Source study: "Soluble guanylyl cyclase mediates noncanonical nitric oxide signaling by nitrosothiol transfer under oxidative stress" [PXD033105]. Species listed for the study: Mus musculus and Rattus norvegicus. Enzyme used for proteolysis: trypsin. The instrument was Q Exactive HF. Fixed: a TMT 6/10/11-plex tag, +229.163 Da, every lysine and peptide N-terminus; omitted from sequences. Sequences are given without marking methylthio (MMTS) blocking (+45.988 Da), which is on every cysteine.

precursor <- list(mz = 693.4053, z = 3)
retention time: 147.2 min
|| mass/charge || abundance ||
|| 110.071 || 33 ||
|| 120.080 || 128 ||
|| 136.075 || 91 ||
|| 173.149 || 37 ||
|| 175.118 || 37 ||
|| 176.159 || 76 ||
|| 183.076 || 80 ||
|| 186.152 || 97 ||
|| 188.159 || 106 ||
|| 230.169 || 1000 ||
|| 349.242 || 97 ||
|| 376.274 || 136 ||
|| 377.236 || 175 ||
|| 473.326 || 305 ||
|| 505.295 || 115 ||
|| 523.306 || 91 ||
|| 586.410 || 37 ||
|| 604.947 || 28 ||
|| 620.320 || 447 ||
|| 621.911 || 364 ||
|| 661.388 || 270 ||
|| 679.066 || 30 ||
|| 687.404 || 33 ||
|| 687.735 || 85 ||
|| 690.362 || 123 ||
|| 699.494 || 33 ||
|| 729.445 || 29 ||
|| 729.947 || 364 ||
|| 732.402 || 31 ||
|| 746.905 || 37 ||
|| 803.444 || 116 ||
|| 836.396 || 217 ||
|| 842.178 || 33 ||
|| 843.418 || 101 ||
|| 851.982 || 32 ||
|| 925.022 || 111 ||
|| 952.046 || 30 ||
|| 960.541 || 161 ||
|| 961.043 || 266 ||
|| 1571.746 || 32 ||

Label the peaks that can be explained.
376.274: y1, 473.326: y2, 586.410: y3, 699.494: y4, 621.911: y7++, 729.947: y9++, 377.236: b1, 505.295: b2, 620.320: b3, 836.396: b5, 690.362: b8++, 746.905: b9++, 803.444: b10++, 349.242: a1, 687.404: p-H2O+++, 687.735: p-NH3+++, 120.080: immonium F, 230.169: tag ion

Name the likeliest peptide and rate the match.
1. FQDTDGKELLPK | 99%

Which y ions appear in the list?
y1, y2, y3, y4, y7 and y9.

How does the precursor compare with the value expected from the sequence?
From the calculated m/z, 693.4082, an error of -4.2 ppm follows.